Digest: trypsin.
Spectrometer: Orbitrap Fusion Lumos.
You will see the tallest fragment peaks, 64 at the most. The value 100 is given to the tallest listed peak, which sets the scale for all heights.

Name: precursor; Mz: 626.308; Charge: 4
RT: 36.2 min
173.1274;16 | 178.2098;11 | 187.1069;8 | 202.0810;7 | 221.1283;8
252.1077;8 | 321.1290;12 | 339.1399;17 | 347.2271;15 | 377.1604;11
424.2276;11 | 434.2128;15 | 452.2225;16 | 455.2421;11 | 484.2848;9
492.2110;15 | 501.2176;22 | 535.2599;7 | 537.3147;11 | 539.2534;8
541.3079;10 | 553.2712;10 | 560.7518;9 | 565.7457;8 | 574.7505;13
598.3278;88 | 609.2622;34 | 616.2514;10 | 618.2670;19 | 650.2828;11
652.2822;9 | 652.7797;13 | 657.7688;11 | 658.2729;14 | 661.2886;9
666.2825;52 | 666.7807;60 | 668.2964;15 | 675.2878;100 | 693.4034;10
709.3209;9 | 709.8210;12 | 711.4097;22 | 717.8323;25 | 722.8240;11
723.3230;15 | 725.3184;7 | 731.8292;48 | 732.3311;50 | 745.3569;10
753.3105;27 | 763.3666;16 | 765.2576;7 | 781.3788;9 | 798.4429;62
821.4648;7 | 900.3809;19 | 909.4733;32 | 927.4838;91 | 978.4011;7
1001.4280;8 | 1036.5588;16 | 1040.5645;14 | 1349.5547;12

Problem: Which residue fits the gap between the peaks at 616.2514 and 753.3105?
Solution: Between the peaks lies a gap of 137.0591, matching histidine (H), for which the residue mass is 137.0589.

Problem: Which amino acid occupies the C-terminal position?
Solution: Lysine [K].

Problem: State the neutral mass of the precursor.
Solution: 2501.203 Da, which is the difference m/z − 1.00728 multiplied by 4.

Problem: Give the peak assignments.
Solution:
347.2271 y3
484.2848 y4
541.3079 y5
598.3278 y6
711.4097 y7
798.4429 y8
927.4838 y9
1040.5645 y10
616.2514 b5
753.3105 b6
377.1604 b6++
900.3809 b7
1001.4280 b8
501.2176 b8++
574.7505 b9++
618.2670 b10++
675.2878 b11++
731.8292 b12++
693.4034 y7-H2O
909.4733 y9-H2O
455.2421 y9-H2O++
492.2110 b8-H2O++
565.7457 b9-H2O++
609.2622 b10-H2O++
666.2825 b11-H2O++
666.7807 b11-NH3++
722.8240 b12-H2O++
723.3230 b12-NH3++
725.3184 a6
202.0810 int(SN)
252.1077 int(GGH)
339.1399 int(GGHS)
732.3311 b12++ M+1

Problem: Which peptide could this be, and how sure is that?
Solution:
1. KEDNEHFTFSNLIESIGGHSIK (secure)

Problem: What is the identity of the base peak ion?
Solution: At m/z 675.2878 the ion is b11++, which denotes the first 11 residues (KEDNEHFTFSN), charge 2+.

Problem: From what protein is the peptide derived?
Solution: Uncharacterized protein (Fjoh_1153, A5FKT6), residues 360 to 381.